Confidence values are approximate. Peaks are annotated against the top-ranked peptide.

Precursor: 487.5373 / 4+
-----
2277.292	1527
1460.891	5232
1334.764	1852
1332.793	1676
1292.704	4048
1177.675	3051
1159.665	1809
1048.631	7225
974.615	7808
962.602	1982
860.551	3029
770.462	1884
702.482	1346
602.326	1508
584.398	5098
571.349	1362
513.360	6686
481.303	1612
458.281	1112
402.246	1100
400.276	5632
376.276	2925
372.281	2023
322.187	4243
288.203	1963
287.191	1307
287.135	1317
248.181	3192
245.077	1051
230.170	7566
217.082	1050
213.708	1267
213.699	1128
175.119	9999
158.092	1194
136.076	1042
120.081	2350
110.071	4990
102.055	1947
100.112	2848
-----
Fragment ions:
ion	m/z
imm(E)	102.06
y1-17	158.09
y1	175.12
internal ES	217.08
tag ion	230.17
internal DE	245.08
b1	287.19
a2	372.28
b2	400.28
y7^2+	481.30
b3	513.36
b4	584.40
b6	770.46
y6	860.55
y8	1048.63
y9-18	1159.67
y9	1177.68
y10	1292.70
Matches:
1) [+229.1629]-GILAADESTGSIAK[+229.1629]R | 0.99
Modified residues: a TMT 6/10/11-plex tag on the N-terminus and a TMT 6/10/11-plex tag on K14
Molecular formula: C78[13C]8H149N21[15N]2O27
Precursor error: -0.1 ppm
Explained intensity: 55%
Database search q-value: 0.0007
Organism: Homo sapiens
Observed mass: 1946.120 Da

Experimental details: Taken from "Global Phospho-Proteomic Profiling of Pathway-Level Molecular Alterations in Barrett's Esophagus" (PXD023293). Organism of origin: Homo sapiens. Conditions of this sample: material: esophageal biopsy; multiplexed: Barrett's esophagus, paired adjacent normal and non-Barrett's control biopsies. Digested with trypsin. Spectrometer: Q Exactive HF-X. Where isotope peaks gave a fragment's charge, it was converted to its singly charged m/z.